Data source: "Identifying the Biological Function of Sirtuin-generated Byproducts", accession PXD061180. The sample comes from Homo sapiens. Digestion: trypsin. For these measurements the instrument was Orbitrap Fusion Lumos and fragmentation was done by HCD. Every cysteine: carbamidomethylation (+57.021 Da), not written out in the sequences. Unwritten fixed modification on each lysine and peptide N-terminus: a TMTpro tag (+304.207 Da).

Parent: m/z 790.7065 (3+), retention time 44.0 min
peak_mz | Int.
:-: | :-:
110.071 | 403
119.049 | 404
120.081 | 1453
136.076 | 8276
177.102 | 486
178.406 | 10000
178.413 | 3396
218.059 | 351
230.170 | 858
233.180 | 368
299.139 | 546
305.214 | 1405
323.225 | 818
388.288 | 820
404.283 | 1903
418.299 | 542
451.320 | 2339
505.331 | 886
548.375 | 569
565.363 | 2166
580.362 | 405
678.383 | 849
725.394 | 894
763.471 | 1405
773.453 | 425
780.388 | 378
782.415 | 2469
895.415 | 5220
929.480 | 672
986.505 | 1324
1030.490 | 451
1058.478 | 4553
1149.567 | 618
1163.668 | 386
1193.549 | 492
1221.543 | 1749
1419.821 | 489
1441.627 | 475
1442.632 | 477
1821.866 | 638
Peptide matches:
* VTCDDYYYGFGCNK (99%)
Precursor mass error: +1.0 ppm; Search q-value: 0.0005; Protein: Protein jagged-1 (JAG1, P78504); Species: Homo sapiens; Precursor neutral mass: 2369.098 Da; Stretches of unproven order: C3-D4
Identified fragments:
- 136.076: immonium Y
- 895.415: b_5
- 1058.478: b_6
- 782.415: y_4
- 451.320: y_1
- 565.363: y_2
- 404.283: b_1
- 1221.543: b_7
- 120.081: immonium F
- 305.214: intact tag
- 986.505: y_6
- 725.394: y_3
- 505.331: b_2
- 929.480: y_5
- 1149.567: y_7
- 1193.549: a_7
- 1442.632: b_9 M+1
- 1441.627: b_9
- 1030.490: a_6
- 780.388: b_4
- 218.059: internal GC